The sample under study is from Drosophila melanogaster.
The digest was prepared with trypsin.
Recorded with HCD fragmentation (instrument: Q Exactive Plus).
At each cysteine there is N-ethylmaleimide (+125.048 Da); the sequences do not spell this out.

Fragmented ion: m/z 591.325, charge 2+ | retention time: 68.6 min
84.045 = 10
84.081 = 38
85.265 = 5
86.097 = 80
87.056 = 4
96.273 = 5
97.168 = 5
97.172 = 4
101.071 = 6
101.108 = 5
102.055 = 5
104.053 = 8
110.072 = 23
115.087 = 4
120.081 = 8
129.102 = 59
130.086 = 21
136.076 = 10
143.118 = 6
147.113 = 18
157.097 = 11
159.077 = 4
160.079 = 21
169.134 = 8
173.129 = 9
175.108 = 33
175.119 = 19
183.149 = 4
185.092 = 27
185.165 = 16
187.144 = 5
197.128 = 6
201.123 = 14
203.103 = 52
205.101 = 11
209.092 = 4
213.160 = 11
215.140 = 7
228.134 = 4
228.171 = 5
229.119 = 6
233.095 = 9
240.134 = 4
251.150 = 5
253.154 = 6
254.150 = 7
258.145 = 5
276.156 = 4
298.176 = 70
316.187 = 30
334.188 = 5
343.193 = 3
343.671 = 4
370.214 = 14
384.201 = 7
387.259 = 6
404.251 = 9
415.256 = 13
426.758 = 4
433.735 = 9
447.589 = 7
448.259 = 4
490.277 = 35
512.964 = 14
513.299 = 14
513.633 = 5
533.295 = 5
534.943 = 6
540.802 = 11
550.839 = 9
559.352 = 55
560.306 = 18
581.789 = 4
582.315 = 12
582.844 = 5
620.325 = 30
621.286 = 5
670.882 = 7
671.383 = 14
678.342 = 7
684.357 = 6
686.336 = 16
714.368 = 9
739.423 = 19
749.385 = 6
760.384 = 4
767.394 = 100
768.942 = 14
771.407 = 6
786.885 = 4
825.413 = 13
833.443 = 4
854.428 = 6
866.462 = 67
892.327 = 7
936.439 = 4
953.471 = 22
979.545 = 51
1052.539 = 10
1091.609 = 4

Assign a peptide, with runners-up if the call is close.
- TTLVFSEKEK, 0.99

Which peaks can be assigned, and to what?
m/z 147.113: y1
m/z 276.156: y2
m/z 404.251: y3
m/z 533.295: y4
m/z 620.325: y5
m/z 767.394: y6
m/z 384.201: y6++
m/z 866.462: y7
m/z 433.735: y7++
m/z 979.545: y8
m/z 490.277: y8++
m/z 540.802: y9++
m/z 203.103: b2
m/z 316.187: b3
m/z 415.256: b4
m/z 129.102: y1-H2O
m/z 130.086: y1-NH3
m/z 258.145: y2-H2O
m/z 749.385: y6-H2O
m/z 185.092: b2-H2O
m/z 298.176: b3-H2O
m/z 760.384: b7-H2O
m/z 175.108: a2
m/z 387.259: a4
m/z 582.315: p-H2O++
m/z 185.165: LV-CO internal
m/z 187.144: TL-CO internal
m/z 197.128: TL-H2O internal
m/z 213.160: LV internal
m/z 215.140: TL internal
m/z 84.045: immonium E-H2O
m/z 84.081: immonium K-NH3
m/z 86.097: immonium L/I
m/z 101.108: immonium K
m/z 102.055: immonium E
m/z 120.081: immonium F

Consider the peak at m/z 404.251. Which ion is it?
The peak at m/z 404.251 belongs to y3, i.e. the last 3 residues (KEK), charge 1+.

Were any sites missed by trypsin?
Yes, 1; the enzyme did not cut after K8.